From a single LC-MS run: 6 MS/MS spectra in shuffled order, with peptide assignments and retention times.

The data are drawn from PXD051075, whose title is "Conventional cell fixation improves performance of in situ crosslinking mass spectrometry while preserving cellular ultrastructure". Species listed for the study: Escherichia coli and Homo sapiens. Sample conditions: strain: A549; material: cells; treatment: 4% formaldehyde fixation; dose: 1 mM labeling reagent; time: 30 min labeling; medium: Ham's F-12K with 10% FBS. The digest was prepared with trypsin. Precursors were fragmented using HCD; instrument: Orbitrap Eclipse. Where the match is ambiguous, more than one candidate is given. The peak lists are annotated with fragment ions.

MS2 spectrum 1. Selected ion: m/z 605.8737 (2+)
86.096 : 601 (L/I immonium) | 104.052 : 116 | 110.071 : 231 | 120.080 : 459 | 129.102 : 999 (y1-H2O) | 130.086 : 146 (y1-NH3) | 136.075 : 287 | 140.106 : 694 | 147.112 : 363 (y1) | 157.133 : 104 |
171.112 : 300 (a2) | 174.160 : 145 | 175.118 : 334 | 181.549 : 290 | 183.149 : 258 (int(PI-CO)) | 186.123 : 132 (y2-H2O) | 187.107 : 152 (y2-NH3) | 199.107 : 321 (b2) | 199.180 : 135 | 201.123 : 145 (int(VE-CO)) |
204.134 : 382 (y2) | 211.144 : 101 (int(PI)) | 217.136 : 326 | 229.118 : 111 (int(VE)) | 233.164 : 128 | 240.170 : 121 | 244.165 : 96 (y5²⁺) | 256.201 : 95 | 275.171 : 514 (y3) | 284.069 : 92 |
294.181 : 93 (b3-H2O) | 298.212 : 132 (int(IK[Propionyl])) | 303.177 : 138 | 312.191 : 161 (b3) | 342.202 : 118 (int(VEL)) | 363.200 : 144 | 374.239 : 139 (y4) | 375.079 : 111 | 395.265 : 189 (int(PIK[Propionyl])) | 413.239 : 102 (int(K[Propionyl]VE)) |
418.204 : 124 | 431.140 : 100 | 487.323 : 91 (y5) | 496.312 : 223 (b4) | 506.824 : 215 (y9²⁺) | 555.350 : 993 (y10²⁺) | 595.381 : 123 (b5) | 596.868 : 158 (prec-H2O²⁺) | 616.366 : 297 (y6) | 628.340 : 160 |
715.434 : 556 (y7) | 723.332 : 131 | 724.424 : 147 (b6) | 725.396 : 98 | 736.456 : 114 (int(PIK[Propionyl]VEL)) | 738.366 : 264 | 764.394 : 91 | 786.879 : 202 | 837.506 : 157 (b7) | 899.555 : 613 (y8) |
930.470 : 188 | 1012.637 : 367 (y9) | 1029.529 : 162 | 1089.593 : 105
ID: TPIK[Propionyl]VELVAGK
Reliability: 0.90
RT: 95.1 min

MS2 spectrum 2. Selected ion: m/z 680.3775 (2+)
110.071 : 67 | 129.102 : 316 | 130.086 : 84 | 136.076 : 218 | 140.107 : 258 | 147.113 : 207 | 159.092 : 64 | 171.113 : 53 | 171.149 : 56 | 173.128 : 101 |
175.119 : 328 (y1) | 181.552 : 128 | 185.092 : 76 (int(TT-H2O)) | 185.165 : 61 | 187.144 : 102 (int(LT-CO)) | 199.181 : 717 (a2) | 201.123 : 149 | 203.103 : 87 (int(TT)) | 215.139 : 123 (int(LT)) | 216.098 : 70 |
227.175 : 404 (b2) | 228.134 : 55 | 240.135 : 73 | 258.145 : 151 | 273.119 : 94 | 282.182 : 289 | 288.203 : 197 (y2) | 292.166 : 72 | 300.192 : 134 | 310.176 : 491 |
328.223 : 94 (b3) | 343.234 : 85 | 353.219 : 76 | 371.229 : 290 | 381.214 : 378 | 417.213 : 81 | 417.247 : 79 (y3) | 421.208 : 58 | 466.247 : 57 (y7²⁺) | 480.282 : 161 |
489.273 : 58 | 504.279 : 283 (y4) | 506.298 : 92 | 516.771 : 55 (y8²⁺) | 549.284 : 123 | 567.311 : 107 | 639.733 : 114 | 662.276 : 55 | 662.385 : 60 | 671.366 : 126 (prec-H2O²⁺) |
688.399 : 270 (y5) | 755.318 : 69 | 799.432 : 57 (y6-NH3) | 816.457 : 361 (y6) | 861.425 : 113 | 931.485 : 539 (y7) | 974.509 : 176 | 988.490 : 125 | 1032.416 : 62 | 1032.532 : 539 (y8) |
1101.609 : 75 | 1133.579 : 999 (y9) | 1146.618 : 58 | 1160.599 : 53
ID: LLTTDQK[Propionyl]SEIR
Reliability: 0.90
RT: 72.0 min

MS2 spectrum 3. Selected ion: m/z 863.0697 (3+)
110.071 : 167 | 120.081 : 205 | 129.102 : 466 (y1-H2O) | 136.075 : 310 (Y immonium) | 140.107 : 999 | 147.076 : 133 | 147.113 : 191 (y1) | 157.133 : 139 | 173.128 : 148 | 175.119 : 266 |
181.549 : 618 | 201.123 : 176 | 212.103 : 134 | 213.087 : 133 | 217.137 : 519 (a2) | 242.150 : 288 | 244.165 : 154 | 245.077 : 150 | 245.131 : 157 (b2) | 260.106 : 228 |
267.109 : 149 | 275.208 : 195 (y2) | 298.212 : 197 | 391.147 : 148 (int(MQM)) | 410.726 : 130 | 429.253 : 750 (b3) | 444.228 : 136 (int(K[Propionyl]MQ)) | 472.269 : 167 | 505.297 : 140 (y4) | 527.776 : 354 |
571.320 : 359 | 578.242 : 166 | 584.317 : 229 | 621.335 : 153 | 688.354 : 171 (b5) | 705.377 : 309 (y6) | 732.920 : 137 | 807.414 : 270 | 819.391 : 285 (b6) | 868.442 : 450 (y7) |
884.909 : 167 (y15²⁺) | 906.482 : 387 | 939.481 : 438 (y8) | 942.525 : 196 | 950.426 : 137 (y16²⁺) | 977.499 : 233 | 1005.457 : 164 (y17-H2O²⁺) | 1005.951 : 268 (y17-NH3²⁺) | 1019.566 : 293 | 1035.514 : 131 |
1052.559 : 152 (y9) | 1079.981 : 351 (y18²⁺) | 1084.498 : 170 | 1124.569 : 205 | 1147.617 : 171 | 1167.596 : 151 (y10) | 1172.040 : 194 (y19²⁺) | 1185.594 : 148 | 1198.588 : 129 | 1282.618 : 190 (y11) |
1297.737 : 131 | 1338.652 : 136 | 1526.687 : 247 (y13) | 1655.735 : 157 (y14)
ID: MLK[Propionyl]MQMLEDEDDLAYAETEKK
Reliability: 0.90
RT: 139.4 min

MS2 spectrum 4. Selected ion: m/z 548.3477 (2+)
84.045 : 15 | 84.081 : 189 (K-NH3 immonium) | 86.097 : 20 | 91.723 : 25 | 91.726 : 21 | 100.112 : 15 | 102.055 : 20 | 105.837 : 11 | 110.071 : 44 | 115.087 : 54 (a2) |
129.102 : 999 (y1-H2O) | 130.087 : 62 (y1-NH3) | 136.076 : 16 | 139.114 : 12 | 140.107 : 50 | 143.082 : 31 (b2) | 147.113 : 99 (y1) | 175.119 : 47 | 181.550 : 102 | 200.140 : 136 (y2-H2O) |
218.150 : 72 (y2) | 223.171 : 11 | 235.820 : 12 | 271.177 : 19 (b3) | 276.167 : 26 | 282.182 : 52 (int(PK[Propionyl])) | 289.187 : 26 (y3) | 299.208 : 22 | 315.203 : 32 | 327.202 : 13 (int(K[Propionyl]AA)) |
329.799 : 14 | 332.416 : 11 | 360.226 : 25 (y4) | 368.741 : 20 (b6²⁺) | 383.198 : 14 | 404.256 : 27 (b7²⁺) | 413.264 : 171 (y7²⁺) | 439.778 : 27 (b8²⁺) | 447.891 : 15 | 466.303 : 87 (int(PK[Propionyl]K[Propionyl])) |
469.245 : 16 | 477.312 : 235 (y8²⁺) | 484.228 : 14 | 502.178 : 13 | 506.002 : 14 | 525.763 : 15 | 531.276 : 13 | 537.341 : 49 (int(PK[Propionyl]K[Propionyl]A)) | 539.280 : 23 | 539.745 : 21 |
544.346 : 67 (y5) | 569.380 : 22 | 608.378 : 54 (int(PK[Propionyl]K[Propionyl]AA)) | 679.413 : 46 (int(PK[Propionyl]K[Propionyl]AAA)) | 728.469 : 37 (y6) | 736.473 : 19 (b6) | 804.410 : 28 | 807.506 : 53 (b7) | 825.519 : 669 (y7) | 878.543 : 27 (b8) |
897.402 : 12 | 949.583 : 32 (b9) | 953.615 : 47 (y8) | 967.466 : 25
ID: AAKPK[Propionyl]K[Propionyl]AAAK
Reliability: 0.90
RT: 10.2 min

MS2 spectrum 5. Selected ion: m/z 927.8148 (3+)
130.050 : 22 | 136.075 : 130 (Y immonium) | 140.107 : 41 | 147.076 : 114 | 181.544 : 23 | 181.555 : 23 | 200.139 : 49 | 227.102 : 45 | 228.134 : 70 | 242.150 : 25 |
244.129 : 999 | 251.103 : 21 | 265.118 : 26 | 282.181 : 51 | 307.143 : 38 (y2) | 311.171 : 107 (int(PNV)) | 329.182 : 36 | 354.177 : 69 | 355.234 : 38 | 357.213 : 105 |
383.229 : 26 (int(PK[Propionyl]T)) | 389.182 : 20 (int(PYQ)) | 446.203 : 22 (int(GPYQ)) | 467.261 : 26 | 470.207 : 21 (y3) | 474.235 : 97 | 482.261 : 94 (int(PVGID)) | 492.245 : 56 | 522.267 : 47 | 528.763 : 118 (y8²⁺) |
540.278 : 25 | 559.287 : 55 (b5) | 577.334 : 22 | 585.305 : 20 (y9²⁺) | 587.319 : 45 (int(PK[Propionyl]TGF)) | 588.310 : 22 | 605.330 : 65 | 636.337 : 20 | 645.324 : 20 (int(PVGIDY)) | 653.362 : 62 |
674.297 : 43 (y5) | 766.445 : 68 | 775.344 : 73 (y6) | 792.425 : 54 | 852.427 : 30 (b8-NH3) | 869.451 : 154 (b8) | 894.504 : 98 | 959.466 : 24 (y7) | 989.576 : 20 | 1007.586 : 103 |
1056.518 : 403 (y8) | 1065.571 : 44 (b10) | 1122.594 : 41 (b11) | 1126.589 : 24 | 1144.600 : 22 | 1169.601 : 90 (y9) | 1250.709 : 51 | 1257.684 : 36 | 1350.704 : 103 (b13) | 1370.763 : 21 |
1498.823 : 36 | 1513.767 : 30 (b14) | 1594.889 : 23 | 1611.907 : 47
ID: IGPYQPNVPVGIDYVIPK[Propionyl]TGFYC[Carbamidomethyl]K
Reliability: 0.90
RT: 177.8 min

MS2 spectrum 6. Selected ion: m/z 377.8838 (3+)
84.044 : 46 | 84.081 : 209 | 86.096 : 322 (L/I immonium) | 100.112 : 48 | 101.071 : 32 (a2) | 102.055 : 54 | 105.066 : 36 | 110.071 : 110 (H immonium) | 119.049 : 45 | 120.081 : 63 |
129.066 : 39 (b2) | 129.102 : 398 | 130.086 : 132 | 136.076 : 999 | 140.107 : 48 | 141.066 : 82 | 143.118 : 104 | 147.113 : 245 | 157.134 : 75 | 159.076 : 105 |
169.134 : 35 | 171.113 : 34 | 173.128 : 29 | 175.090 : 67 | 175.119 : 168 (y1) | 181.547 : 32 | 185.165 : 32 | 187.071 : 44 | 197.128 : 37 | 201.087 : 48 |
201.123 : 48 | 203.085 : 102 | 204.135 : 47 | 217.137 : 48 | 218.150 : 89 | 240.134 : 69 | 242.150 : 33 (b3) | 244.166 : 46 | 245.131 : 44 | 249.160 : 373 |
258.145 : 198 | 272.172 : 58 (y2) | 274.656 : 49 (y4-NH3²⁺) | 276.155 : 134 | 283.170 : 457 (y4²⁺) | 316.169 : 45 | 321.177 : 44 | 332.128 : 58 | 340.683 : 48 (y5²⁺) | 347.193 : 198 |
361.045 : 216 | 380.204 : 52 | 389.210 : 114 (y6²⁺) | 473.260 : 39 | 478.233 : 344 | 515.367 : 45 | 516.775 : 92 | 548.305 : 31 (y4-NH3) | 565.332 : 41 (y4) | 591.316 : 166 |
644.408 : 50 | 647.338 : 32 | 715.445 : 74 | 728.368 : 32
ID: AGLLPN[Deamidated]HRPR
Reliability: 0.99
RT: 24.6 min